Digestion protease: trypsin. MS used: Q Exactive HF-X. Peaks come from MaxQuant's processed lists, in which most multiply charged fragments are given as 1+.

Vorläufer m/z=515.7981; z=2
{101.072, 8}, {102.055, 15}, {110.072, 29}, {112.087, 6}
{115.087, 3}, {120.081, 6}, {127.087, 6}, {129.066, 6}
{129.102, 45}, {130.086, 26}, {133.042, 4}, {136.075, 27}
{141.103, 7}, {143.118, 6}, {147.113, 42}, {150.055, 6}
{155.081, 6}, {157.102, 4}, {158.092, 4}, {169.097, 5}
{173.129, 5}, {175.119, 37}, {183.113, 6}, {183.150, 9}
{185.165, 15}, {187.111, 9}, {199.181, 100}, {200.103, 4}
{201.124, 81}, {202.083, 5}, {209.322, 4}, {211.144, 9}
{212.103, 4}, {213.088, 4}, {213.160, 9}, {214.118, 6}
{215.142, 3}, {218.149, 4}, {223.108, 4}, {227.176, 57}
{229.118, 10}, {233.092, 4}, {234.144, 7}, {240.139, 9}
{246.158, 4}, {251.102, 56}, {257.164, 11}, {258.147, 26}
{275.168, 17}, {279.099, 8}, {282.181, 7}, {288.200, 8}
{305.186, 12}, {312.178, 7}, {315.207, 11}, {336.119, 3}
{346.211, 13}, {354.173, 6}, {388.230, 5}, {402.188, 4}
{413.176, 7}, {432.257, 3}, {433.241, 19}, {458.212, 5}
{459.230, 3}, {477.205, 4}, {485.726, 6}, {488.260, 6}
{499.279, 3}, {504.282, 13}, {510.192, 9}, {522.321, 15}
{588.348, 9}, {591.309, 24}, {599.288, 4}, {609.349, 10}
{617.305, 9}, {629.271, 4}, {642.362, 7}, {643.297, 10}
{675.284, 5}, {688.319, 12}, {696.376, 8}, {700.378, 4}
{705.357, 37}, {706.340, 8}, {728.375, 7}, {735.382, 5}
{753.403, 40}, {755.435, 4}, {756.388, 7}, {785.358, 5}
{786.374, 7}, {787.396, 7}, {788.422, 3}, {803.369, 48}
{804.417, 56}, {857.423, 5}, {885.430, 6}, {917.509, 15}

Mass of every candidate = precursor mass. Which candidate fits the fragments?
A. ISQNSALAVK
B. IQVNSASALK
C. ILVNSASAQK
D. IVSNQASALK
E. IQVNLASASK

Option C: ILVNSASAQK. Totals of matched b and y ions: 3 for A, 2 for B, 10 for C, 3 for D and 4 for E.

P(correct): 0.99
Annotation: 101.07: imm Q, 129.10: y1-H2O, 130.09: y1-NH3, 147.11: y1, 199.18: a2, 227.18: b2, 258.15: y2-NH3, 275.17: y2, 346.21: y3, 433.24: y4, 504.28: y5, 591.31: y6, 688.32: y7-NH3, 705.36: y7, 787.40: y8-NH3, 804.42: y8, 917.51: y9